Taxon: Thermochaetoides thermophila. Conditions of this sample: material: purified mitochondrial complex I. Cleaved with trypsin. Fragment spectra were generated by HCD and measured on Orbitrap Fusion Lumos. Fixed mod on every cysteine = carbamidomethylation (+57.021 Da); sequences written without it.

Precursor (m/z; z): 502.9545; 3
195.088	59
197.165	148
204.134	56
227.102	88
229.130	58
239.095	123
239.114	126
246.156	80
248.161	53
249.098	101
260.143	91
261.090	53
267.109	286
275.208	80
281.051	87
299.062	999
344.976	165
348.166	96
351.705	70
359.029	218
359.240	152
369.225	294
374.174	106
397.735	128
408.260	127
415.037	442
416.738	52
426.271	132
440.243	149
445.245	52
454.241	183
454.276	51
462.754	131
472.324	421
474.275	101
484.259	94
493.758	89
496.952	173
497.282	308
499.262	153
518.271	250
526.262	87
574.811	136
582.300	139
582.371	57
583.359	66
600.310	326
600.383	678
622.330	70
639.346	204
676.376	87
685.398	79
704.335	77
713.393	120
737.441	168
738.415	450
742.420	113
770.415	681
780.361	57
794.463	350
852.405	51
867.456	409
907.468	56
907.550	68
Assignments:
195.088: GH internal
229.130: y2-17
246.156: y2
359.240: y3
369.225: y6^2
397.735: y7^2
426.271: QLLA internal
454.241: b9^2
454.276: y8^2
472.324: y4
496.952: precursor-18^3
497.282: precursor-17^3
499.262: b5
518.271: b10^2
574.811: b11^2
582.300: b6-18
583.359: y5-17
600.310: b6
600.383: y5
685.398: a7
713.393: b7
737.441: y6
742.420: a8
770.415: b8
794.463: y7
907.468: b9
907.550: y8
Candidate: RAEAATLGHQLLAR, near certain
Calculated mass: 1505.8427 Da; Error: -0.7 ppm; Matched intensity: 49%; Cleavages seen: 8 of 13; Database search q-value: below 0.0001; Source protein: SPX domain-containing protein (CTHT_0004940, G0RY04); Position in protein: 414-427; Protein's organism: Chaetomium thermophilum